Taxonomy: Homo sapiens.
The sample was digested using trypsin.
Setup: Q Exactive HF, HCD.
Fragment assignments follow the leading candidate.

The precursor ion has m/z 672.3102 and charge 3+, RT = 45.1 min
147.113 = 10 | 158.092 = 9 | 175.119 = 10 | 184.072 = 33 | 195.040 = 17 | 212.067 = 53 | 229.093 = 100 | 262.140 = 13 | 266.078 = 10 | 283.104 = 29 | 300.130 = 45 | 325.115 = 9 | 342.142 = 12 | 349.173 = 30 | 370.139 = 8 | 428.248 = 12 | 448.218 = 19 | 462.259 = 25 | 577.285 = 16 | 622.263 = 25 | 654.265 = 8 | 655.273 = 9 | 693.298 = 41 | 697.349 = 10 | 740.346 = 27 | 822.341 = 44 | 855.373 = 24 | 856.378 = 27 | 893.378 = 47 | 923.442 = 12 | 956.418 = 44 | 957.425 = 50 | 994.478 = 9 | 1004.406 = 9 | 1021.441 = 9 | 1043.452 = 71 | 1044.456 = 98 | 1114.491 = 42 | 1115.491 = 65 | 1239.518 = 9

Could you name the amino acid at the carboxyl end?
Arginine, symbol R.

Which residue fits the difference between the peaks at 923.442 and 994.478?
gap=71.036; residue=alanine (A); residue mass=71.037

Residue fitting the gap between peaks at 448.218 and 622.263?
Subtraction gives 174.045, which matches the residue mass of cysteine (C) with propionamide (174.046).

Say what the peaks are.
y1 175.12
y4 448.22
y5 622.26
y6 693.30
y7 822.34
y8 893.38
y9 1021.44
b4 428.25
b7 697.35
b7 2+ 349.17
b9 923.44
b10 994.48
b17 2+ 856.38
y1-NH3 158.09
y9-NH3 1004.41

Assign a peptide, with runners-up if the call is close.
1. IKADPDGPEAQAEAC(pam)SGER 0.90

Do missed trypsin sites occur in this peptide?
Yes; the enzyme missed 1, after K2.

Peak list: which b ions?
b4, b7, b9, b10 and b17.